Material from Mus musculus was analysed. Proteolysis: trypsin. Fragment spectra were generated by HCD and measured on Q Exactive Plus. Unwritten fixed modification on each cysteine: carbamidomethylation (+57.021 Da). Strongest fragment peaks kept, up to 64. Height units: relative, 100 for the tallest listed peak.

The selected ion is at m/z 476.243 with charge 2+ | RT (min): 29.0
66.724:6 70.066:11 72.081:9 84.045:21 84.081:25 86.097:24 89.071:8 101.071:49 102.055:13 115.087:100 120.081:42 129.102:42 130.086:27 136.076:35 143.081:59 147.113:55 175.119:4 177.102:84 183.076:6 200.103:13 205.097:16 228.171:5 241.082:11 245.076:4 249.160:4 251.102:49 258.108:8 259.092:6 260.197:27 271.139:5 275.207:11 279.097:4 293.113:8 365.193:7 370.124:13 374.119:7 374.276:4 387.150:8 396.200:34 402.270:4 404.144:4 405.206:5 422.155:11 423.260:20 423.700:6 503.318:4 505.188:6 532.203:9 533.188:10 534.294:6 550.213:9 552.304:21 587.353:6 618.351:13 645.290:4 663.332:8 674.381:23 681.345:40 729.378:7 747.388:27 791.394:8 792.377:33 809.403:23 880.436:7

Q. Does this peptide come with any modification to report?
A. No, there is none to report.

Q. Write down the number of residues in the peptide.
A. Peptide length = 8 residues.

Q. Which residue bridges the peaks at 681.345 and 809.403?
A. Spacing 128.058 -> glutamine (Q), residue mass 128.059.

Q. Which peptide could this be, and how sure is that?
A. AAQEEYIK
Est. probability: 0.99

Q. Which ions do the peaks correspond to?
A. 115.087 = a2 | 143.081 = b2 | 147.113 = y1 | 101.071 = imm Q | 129.102 = y1-18 | 681.345 = y5 | 136.076 = imm Y | 396.200 = y6-18(2+) | 792.377 = y6-17 | 260.197 = y2 | 130.086 = y1-17 | 84.081 = imm K-17 | 86.097 = imm L/I | 809.403 = y6 | 552.304 = y4 | 84.045 = imm E-18 | 423.260 = y3 | 200.103 = internal AQ | 102.055 = imm E | 422.155 = internal EEY | 241.082 = internal EE-18 | 550.213 = internal QEEY | 663.332 = y5-18 | 387.150 = internal QEE | 258.108 = internal QE | 791.394 = y6-18 | 293.113 = internal EY | 880.436 = y7 | 534.294 = y4-18 | 259.092 = internal EE | 271.139 = b3 | 405.206 = y6(2+) | 404.144 = internal EEY-18

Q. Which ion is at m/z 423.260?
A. Peak at m/z 423.260, assigned y3: the last 3 residues (YIK), charge 1+.